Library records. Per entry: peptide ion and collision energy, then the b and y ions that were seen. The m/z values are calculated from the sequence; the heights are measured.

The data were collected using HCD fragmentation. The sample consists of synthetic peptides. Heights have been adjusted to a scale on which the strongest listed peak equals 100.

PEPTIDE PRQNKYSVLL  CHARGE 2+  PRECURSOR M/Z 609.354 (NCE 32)
132.102|33 [y1]
245.186|57 [y2]
254.161|26 [b2]
312.682|17 [b5^2+]
394.214|35 [b6^2+]
437.730|56 [b7^2+]
487.264|91 [b8^2+]
496.263|28 [b4]
543.806|100 [b9^2+]
624.358|39 [b5]
787.421|41 [b6]
874.453|20 [b7]
973.521|52 [b8]

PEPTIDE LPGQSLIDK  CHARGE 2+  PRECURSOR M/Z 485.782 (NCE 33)
147.113|15 [y1]
211.144|4 [b2]
262.140|19 [y2]
375.224|9 [y3]
396.224|1 [b4]
429.240|100 [y8^2+]
483.256|10 [b5]
488.308|5 [y4]
575.340|13 [y5]
596.340|6 [b6]
703.398|7 [y6]
760.420|49 [y7]
857.473|23 [y8]

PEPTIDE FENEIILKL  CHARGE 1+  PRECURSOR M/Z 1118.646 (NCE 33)
260.197|22 [y2]
277.118|18 [b2]
373.281|12 [y3]
391.161|28 [b3]
486.365|14 [y4]
520.204|100 [b4]
599.449|5 [y5]
633.288|75 [b5]
746.372|33 [b6]
859.456|9 [b7]
987.551|3 [b8]

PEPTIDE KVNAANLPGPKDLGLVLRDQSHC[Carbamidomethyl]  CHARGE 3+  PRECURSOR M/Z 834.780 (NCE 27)
179.048|58 [y1]
316.107|11 [y2]
484.288|11 [b5]
531.198|5 [y4]
603.336|11 [b12^2+]
649.338|21 [y11^2+]
711.415|26 [b7]
819.425|11 [y14^2+]
847.936|11 [y15^2+]
896.462|100 [y16^2+]
915.410|5 [y7]
953.004|11 [y17^2+]
986.571|16 [b19^2+]
1010.026|26 [y18^2+]
1014.479|11 [y8]
1045.544|21 [y19^2+]
1081.063|11 [y20^2+]
1094.116|11 [b21^2+]
1138.084|37 [y21^2+]
1162.645|11 [b22^2+]
1184.584|16 [y10]
1187.618|16 [y22^2+]